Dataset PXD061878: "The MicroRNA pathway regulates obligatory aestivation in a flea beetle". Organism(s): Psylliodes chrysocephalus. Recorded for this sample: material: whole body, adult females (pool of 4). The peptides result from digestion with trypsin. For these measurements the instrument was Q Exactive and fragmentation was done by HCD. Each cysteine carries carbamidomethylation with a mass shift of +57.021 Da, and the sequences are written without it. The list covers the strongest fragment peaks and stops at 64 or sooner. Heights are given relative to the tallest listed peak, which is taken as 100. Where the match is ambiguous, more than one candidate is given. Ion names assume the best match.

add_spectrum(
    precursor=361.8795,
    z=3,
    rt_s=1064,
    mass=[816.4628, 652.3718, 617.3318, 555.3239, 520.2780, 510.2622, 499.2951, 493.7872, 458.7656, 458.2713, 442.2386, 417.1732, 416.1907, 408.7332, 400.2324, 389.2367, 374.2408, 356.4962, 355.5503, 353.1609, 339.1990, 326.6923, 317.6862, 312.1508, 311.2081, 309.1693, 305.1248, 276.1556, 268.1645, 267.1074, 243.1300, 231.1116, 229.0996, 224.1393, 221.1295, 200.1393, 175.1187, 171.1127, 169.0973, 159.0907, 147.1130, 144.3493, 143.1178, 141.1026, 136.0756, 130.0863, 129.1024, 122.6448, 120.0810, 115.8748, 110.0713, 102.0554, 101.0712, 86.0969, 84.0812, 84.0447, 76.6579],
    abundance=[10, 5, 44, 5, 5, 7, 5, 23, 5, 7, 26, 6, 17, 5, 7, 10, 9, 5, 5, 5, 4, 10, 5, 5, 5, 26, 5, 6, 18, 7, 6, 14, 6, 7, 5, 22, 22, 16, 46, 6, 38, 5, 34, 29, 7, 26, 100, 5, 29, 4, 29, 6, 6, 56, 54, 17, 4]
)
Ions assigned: 147.1130 is y1 | 276.1556 is y2 | 389.2367 is y3 | 520.2780 is y4 | 617.3318 is y5 | 309.1693 is y5²⁺ | 816.4628 is y7 | 408.7332 is y7²⁺ | 458.2713 is y8²⁺ | 493.7872 is y9²⁺ | 169.0973 is b2 | 268.1645 is b3 | 339.1990 is b4 | 129.1024 is y1-H2O | 130.0863 is y1-NH3 | 141.1026 is a2 | 311.2081 is a4 | 84.0447 is imm. E-H2O | 84.0812 is imm. K-NH3 | 86.0969 is imm. L/I | 102.0554 is imm. E
Best candidate: PAVAKPMLEK
Match confidence: 99%
Other candidates: none found
Calculated monoisotopic mass: 1082.6158 Da; Error: +0.8 ppm; Intensity explained: 59%; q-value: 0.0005; From protein: Ketoreductase domain-containing protein (PSYICH_LOCUS8297, A0A9P0CQE6); Taxon: Psylliodes chrysocephalus; Precursor neutral mass: 1082.617 Da; Order not fixed by the main ion series: none